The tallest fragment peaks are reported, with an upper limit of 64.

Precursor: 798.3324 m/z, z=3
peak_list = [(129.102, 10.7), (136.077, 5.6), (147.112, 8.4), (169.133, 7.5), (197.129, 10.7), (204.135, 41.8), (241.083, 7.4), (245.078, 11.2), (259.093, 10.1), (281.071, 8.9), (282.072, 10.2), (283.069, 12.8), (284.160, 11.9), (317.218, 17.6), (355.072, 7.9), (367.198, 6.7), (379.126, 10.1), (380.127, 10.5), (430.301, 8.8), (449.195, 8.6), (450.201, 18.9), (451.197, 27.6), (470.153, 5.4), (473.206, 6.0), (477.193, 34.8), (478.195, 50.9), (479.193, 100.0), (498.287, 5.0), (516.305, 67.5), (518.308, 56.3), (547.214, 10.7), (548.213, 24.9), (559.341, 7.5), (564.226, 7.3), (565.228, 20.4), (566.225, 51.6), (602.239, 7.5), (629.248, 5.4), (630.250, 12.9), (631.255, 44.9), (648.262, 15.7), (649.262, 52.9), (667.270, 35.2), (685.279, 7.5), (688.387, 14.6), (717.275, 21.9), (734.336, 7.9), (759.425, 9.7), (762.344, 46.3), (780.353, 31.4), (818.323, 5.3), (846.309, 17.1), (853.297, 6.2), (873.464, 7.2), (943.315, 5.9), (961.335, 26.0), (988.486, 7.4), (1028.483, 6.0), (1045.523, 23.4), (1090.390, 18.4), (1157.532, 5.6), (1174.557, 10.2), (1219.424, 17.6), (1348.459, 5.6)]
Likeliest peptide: KNDDEDEDEEEGDNAEELLGK
Assignment confidence: almost certain
Modifications: none | Monoisotopic mass: 2391.9674 Da | Mass error: +3.3 ppm | Backbone bonds with an ion: 17 of 20 | From protein: FACT complex subunit (supt16h, A5A4L9) | Protein positions: 433-453 | Protein's organism: Danio rerio | Observed mass: 2391.975 Da | Stretches of unproven order: K1-D4
Ions assigned:
mz,ion
129.102,y(1)-H2O
147.112,y(1)
204.135,y(2)
317.218,y(3)
430.301,y(4)
473.206,b(4)
559.341,y(5)
602.239,b(5)
688.387,y(6)
717.275,b(6)
759.425,y(7)
846.309,b(7)
853.297,b(15)++
873.464,y(8)
943.315,b(8)-H2O
961.335,b(8)
988.486,y(9)
1028.483,y(10)-NH3
1045.523,y(10)
1090.390,b(9)
1157.532,y(11)-NH3
1174.557,y(11)
1219.424,b(10)
1348.459,b(11)

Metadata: The sample was taken from Danio rerio. Conditions of this sample: material: gut; genotype: wild type. Cleaved with trypsin. The measurements used Orbitrap Exploris 480 as the mass spectrometer and HCD for fragmentation.